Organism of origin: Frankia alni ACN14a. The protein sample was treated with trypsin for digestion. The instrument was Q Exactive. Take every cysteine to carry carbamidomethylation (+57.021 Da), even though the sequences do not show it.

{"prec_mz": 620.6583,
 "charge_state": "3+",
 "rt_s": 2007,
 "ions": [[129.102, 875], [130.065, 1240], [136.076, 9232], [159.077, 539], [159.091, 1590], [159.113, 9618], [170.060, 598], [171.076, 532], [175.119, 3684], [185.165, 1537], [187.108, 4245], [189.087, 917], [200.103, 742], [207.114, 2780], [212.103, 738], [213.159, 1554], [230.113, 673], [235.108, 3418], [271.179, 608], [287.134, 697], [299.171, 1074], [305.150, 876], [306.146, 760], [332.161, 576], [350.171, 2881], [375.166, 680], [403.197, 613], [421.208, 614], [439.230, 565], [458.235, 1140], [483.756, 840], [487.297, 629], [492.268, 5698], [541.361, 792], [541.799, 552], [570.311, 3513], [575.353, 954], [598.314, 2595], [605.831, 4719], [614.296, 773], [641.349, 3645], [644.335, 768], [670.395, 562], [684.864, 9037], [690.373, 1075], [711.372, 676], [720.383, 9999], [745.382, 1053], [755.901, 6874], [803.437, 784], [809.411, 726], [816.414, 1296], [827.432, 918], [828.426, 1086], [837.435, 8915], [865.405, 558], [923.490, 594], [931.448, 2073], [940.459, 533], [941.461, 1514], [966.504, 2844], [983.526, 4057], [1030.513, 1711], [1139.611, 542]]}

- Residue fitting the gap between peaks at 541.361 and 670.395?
  The difference is 129.034, which corresponds to glutamate (E), residue mass 129.043.

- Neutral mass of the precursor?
  Multiplying (m/z − 1.00728) by 3 gives a neutral mass of 1858.953 Da.

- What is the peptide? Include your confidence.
  SVYAASAAGVPSEELPRR
Probability: 99%
Close rivals: none close

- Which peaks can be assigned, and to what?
  136.076: imm Y
159.077: int AS
159.113: a(2)+
175.119: y(1)+
187.108: b(2)+
200.103: int AAG
207.114: int YA-CO
212.103: int AAS-H2O
230.113: int AAS
235.108: int YA
271.179: y(4)++
287.134: int SAAG
299.171: int AAGV
306.146: int YAA
332.161: b(3)-H2O+
350.171: b(3)+
403.197: b(4)-H2O+
421.208: b(4)+
483.756: y(8)-NH3++
492.268: y(8)++
541.361: y(4)+
541.799: y(9)++
570.311: y(10)++
605.831: y(11)++
641.349: y(12)++
670.395: y(5)+
684.864: y(13)++
711.372: y(14)-H2O++
720.383: y(14)++
755.901: y(15)++
828.426: y(16)-H2O++
837.435: y(16)++
966.504: y(8)-NH3+
983.526: y(8)+
1139.611: y(10)+

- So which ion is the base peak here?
  The peak at m/z 720.383 comes from y(14)++, that is, the last 14 residues (ASAAGVPSEELPRR), charge 2+.

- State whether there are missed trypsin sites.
  The count is 1, after R17.

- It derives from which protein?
  Aminocarboxymuconate-semialdehyde decarboxylase (FRAAL0296, Q0RTX4), residues 54 to 71.

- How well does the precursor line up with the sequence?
  The mass error is -0.4 ppm, as the calculated m/z is 620.6585.